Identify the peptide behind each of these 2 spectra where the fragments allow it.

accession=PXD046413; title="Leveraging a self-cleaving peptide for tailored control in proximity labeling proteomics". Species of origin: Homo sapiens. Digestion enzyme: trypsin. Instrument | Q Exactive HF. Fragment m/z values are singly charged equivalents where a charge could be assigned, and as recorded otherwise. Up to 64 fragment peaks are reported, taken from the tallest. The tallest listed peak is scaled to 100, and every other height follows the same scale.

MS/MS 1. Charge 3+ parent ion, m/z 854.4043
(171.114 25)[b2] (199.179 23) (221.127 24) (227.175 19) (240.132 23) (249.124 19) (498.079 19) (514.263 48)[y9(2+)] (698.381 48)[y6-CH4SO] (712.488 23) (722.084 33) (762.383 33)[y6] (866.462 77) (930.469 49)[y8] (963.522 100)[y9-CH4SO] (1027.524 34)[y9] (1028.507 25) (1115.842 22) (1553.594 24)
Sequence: LGIDDLVHFDFM[+15.9949]DPPAPETLM[+15.9949]R (low, 60%) or something else (low, 40%)
Measured neutral mass: 2560.191 Da

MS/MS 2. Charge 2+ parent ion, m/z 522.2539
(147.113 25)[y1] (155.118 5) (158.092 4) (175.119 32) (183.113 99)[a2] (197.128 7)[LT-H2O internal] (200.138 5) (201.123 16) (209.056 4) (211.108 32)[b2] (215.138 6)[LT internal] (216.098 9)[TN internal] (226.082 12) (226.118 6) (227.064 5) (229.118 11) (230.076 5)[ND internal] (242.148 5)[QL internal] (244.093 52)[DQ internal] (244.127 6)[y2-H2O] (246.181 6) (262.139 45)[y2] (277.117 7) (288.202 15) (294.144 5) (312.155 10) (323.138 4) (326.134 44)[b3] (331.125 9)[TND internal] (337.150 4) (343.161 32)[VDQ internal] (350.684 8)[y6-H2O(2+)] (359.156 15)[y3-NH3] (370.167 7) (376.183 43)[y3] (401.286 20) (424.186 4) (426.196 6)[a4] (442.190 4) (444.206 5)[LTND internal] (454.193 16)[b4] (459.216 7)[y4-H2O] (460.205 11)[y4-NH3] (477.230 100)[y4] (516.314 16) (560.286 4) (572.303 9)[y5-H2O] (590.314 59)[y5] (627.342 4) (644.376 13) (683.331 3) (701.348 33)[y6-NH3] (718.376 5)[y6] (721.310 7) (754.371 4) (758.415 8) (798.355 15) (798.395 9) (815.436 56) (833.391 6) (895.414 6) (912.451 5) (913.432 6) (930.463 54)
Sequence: [-17.0265]-QVDQLTNDK (very high, 99%)
Modifications: cyclisation to pyroglutamate on the N-terminus
Matched intensity: 63%
Measured neutral mass: 1042.493 Da